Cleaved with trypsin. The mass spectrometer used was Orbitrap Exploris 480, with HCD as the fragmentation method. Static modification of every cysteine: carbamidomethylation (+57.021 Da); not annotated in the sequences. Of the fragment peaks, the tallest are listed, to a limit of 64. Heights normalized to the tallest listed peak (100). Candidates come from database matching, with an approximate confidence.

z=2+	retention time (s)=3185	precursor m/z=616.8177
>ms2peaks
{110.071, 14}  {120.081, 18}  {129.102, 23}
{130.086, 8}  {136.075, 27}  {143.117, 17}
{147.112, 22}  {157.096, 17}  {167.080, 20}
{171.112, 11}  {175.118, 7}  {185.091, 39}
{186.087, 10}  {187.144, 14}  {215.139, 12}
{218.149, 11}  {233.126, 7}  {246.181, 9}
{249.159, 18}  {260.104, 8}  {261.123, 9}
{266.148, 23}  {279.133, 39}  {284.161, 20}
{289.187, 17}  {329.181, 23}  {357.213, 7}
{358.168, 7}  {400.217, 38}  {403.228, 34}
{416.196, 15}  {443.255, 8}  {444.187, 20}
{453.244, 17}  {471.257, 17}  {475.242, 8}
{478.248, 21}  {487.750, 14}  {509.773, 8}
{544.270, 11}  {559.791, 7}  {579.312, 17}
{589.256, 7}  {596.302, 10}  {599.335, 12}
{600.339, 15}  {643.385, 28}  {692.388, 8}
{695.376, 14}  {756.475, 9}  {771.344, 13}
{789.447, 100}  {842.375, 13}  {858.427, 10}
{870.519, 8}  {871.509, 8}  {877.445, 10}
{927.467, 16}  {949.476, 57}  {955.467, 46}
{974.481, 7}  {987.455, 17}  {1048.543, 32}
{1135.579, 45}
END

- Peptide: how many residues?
  Residue count: 11.

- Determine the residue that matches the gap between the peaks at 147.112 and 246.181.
  The gap equals 99.069 and corresponds to valine (V), which has a residue mass of 99.068.

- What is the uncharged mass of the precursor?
  1231.621 Da = 2 × (m/z − 1.00728).

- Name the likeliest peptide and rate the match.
  PSVCPLGFEVK
Estimated probability: 0.99

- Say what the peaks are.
  immonium F 120.08
y1-H2O 129.10
y1-NH3 130.09
internal LG-CO 143.12
y1 147.11
a2 157.10
b2-H2O 167.08
internal LG 171.11
b2 185.09
y2 246.18
internal VC 260.10
b3-H2O 266.15
b3 284.16
y3-H2O 357.21
a4 416.20
b4 444.19
y8^2 475.24
y5 579.31
y6 692.39
y7 789.45
y8 949.48
b9 987.46
y9 1048.54
y10 1135.58